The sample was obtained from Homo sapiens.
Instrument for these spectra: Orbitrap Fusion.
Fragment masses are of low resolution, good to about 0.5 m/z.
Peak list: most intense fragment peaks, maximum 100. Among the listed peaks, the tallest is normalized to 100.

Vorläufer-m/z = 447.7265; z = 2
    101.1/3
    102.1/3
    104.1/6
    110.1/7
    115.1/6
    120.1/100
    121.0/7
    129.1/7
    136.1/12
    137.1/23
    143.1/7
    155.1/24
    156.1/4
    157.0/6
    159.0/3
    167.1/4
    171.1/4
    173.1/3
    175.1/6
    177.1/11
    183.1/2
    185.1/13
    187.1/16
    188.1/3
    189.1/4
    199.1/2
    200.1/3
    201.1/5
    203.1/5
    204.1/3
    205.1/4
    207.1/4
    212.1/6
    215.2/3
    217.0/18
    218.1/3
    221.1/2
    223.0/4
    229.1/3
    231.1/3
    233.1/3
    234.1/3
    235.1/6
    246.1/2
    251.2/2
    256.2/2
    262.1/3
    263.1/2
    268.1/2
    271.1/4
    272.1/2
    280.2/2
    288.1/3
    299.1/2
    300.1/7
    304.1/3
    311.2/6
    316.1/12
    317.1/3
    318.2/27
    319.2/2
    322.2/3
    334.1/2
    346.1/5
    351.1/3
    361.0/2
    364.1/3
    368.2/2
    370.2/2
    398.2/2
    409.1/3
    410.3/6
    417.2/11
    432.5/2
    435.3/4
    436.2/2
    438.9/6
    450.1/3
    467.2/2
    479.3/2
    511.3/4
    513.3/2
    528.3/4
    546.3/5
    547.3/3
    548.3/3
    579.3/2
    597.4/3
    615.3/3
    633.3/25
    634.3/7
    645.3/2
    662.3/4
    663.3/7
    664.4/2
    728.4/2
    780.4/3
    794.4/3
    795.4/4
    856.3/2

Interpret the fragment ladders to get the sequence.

Neutral mass 893.438 Da (precursor m/z 447.7265, 2+).

y ions, from the C-terminus, starting at water plus a proton (19.018):
y? 155.1: +136.1 = residues not identified by this step
y? 318.2: +163.1 = Y
y? 417.2: +99.0 = V
y? 546.3: +129.1 = E
y? 633.3: +87.0 = S
y? 780.4: +147.1 = F
From the final y ion to the whole peptide (MH+): 114.0 = a gap consistent with N, or G + G

b series (read from the N-terminus; start 1.007, a proton):
b? 115.1: +114.1 = a gap consistent with N, or G + G
b? 262.1: +147.0 = F

From these steps alone: {114.1}FSEVY{136.1}.

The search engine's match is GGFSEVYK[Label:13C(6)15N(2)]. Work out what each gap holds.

114.1 = GG (calculated 114.043)
136.1 = K[Label:13C(6)15N(2)] (calculated 136.109)
The whole peptide comes to 893.437 Da, against 893.438 measured.

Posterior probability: 99%
Peak assignments: 115.1 = b_2; 120.1 = immonium F; 136.1 = immonium Y; 137.1 = y_1-H2O; 155.1 = y_1; 234.1 = a_3; 262.1 = b_3; 300.1 = y_2-H2O; 318.2 = y_2; 417.2 = y_3; 528.3 = y_4-H2O; 546.3 = y_4; 547.3 = y_4+i; 615.3 = y_5-H2O; 633.3 = y_5; 634.3 = y_5+i; 780.4 = y_6